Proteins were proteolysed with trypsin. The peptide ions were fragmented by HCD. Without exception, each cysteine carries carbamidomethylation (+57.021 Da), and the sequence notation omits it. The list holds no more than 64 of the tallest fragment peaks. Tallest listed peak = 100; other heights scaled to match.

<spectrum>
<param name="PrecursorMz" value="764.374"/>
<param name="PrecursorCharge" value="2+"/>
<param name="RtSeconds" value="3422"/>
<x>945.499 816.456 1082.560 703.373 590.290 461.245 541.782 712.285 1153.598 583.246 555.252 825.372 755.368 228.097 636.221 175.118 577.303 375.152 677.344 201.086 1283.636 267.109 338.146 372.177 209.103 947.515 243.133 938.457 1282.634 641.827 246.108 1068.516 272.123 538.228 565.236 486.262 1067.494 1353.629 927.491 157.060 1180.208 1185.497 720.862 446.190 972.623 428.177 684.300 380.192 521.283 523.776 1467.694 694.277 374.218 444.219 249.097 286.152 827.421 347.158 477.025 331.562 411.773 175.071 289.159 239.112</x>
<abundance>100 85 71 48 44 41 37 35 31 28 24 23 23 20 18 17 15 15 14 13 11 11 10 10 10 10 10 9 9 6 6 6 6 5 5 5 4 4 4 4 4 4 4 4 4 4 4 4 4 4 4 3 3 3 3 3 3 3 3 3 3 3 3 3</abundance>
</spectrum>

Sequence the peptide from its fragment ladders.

Neutral mass 1526.733 Da (precursor m/z 764.374, 2+).

y ladder from the C-terminus, baseline water + proton = 19.018:
y1 175.118: +156.100 = R
y3 374.218: +199.100 = maybe A + Q; order not shown
y4 461.245: +87.027 = S
y5 590.290: +129.045 = E
y6 703.373: +113.083 = L/I
y7 816.456: +113.083 = L/I
y8 945.499: +129.043 = E
y9 1082.560: +137.061 = H
y10 1153.598: +71.038 = A
y11 1282.634: +129.036 = E
Taking the last y ion from MH+ leaves 245.11 = an unassigned stretch

b series read N-terminus first; origin at a proton (1.007):
b2 175.071: +174.064 = perhaps S + S
b3 246.108: +71.037 = A
b4 375.152: +129.044 = E
b5 446.190: +71.038 = A
b6 583.246: +137.056 = H
b7 712.285: +129.039 = E
b8 825.372: +113.087 = L/I
b9 938.457: +113.085 = L/I
b10 1067.494: +129.037 = E
b? 1353.629: +286.135 = an unassigned stretch
Difference between MH+ less water and the last b ion: 156.10 = R

These singly charged ions give only part of the sequence: [174.064]AEAHELLES[199.100]R. I and L are not distinguished.

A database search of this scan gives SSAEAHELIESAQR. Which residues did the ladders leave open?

SS accounts for the 174.064 gap (calc. 174.064).
AQ accounts for the 199.100 gap (calc. 199.096).
The whole peptide comes to 1526.732 Da, against 1526.733 measured.

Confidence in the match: 99%
Peak annotations: 945.499 = y8; 816.456 = y7; 1082.560 = y9; 703.373 = y6; 590.290 = y5; 461.245 = y4; 541.782 = y9^2; 712.285 = b7; 1153.598 = y10; 583.246 = b6; 555.252 = a6; 825.372 = b8; 755.368 = prec-H2O^2; 228.097 = b3-H2O; 175.118 = y1; 577.303 = y10^2; 375.152 = b4; 677.344 = y12^2; 201.086 = internal AE; 1283.636 = y11 M+1; 267.109 = internal HE; 338.146 = internal EAH; 209.103 = internal AH; 243.133 = internal EL; 938.457 = b9; 1282.634 = y11; 641.827 = y11^2; 246.108 = b3; 272.123 = internal AEA; 565.236 = b6-H2O; 1067.494 = b10; 1353.629 = b13; 927.491 = y8-H2O; 157.060 = b2-H2O; 720.862 = y13^2; 446.190 = b5; 428.177 = b5-H2O; 380.192 = internal HEL; 694.277 = b7-H2O; 374.218 = y3; 444.219 = y4-NH3; 249.097 = internal HE-H2O; 286.152 = y2-NH3; 347.158 = a4; 175.071 = b2; 239.112 = internal HE-CO